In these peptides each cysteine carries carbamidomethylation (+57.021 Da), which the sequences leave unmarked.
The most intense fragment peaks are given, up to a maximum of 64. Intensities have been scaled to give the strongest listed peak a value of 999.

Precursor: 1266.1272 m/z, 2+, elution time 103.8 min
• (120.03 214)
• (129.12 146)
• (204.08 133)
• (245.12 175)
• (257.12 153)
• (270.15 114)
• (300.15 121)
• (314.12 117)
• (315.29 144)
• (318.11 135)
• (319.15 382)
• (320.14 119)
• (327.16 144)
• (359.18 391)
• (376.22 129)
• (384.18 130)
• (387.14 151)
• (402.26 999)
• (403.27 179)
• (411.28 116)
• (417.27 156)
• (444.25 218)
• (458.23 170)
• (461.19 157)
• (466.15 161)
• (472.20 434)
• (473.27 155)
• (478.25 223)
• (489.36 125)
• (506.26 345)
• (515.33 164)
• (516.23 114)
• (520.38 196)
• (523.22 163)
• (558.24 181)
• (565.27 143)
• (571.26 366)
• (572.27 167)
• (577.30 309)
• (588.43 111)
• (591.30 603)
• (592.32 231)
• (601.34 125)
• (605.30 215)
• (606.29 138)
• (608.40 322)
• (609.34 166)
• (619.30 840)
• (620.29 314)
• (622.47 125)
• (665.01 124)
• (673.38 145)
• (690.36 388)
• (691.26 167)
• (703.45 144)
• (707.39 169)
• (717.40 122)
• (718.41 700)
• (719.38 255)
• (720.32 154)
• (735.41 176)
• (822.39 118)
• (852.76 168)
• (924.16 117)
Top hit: FGNFGIVPFIDAGNSYESTLPTGK
Chance of being right: 90%
Modifications: none; Calculated monoisotopic mass: 2530.2380 Da; Precursor mass error: +0.7 ppm; Bond coverage: 8 of 23; Precursor neutral mass: 2530.240 Da; Stretches of unproven order: F1-N3, I6-V7, P8-E17, S18-T19, P21-T22, G23-K24
Peak assignments: 402.26: y4, 619.30: b6-NH3, 718.41: b7-NH3, 319.15: b3, 506.26: b5-NH3, 608.40: a6, 620.29: b6-NH3 iso1, 719.38: b7-NH3 iso1, 403.27: y4 iso1, 735.41: b7, 707.39: a7, 515.33: y5, 523.22: b5, 466.15: b4, 129.12: y1-H2O, 703.45: y7, 204.08: y2, 717.40: b7-H2O

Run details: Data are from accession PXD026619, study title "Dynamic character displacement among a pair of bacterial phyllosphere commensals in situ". Organisms in this study: Rhizobium sp. Leaf68 and Sphingomonas sp. Leaf257. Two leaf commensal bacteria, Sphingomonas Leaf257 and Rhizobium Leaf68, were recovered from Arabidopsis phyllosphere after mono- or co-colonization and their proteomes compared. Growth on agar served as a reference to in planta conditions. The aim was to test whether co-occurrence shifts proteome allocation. Proteolysis: trypsin. Run on Orbitrap Fusion, fragmented with HCD. Low-resolution MS/MS; allow 0.5 m/z on fragment masses.